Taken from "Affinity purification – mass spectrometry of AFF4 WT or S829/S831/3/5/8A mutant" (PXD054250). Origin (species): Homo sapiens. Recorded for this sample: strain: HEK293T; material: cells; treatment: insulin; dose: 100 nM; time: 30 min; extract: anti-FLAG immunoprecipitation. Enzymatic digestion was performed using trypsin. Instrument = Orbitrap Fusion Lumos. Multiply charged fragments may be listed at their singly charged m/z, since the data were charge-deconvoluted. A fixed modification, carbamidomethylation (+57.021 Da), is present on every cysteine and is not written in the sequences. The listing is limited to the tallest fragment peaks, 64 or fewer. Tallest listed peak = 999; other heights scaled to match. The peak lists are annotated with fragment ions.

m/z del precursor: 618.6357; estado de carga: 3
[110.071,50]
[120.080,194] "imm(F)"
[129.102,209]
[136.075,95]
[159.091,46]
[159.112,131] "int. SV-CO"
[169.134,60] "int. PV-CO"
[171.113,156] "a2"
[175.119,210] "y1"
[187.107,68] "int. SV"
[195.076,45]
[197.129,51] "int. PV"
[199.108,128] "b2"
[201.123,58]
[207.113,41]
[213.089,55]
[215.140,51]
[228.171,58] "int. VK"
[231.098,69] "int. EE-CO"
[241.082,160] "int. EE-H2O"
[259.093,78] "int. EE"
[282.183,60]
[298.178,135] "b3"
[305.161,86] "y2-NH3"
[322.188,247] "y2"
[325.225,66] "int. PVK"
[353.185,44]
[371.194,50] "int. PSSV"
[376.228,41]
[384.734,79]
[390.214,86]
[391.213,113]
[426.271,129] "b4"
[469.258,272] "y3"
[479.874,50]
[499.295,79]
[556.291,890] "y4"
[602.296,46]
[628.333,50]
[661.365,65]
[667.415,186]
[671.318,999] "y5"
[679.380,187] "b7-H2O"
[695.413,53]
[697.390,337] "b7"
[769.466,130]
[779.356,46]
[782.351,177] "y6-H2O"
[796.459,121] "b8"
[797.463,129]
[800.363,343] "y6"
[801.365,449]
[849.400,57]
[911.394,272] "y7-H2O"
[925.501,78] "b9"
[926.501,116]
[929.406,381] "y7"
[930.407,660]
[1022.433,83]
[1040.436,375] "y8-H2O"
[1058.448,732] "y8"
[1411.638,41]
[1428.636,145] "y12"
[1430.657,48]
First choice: TPVKPSSVEEEDSFFR 0.99
Mass error: +0.5 ppm
Matched intensity: 69%
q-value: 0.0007
From protein: AF4/FMR2 family member 4 (AFF4, Q9UHB7)
Location: 674-689
Measured neutral mass: 1852.885 Da
Order taken from the database: T1-P2, P5-S7